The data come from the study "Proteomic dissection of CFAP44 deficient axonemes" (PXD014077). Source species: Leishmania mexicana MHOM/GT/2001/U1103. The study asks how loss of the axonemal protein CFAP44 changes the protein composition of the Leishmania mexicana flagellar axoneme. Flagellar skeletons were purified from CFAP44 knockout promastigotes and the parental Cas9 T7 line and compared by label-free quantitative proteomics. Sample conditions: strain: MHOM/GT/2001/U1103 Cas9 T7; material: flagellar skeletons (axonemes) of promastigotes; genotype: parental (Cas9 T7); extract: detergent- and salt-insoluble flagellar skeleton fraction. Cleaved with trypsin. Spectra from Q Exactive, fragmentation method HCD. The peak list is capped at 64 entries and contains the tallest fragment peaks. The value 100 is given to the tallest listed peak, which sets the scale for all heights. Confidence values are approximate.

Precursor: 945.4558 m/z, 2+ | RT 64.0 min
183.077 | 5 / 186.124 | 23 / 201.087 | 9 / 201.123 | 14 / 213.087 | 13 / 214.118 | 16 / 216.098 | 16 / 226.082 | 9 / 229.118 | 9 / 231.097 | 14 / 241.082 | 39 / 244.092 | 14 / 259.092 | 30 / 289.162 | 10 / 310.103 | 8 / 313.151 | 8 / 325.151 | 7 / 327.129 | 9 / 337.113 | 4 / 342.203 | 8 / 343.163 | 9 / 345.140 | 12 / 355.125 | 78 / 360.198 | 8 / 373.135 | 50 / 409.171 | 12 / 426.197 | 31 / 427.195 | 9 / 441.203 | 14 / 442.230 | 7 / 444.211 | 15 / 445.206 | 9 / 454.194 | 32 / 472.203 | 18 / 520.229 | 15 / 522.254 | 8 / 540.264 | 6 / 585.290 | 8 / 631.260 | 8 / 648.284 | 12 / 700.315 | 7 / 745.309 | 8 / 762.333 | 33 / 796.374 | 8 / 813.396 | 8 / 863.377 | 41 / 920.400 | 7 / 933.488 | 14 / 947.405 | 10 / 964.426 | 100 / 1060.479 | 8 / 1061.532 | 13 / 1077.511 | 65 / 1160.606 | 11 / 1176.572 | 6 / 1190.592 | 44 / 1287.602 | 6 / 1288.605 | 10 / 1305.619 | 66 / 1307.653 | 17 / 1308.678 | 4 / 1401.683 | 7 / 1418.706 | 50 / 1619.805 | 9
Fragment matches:
  186.124 internal NV-CO
  201.123 internal LD-CO
  214.118 internal NV
  216.098 internal TN
  226.082 internal EN-H2O
  229.118 internal LD
  231.097 a2
  241.082 b2-H2O
  244.092 internal EN
  259.092 b2
  289.162 y2
  325.151 internal ENV-H2O
  342.203 internal LDL
  343.163 internal ENV
  345.140 a3
  355.125 b3-H2O
  360.198 y3
  373.135 b3
  442.230 internal NVLD
  444.211 a4
  445.206 internal TTNQ
  454.194 b4-H2O
  472.203 b4
  520.229 y4
  585.290 b5
  631.260 y5-NH3
  648.284 y5
  700.315 b6
  745.309 y6-NH3
  762.333 y6
  796.374 b7-NH3
  813.396 b7
  863.377 y7
  947.405 y8-NH3
  964.426 y8
  1060.479 y9-NH3
  1077.511 y9
  1190.592 y10
  1287.602 y11-H2O
  1305.619 y11
  1401.683 y12-NH3
  1418.706 y12
Ranked matches:
#1 EENVLDLLTTNQC[+57.0215]ANR: very strong, 99%
Modified residues: carbamidomethylation on C13
Calculated monoisotopic mass: 1888.8949 Da
Mass error: +1.1 ppm
Explained intensity: 80%
Taxon: Leishmania mexicana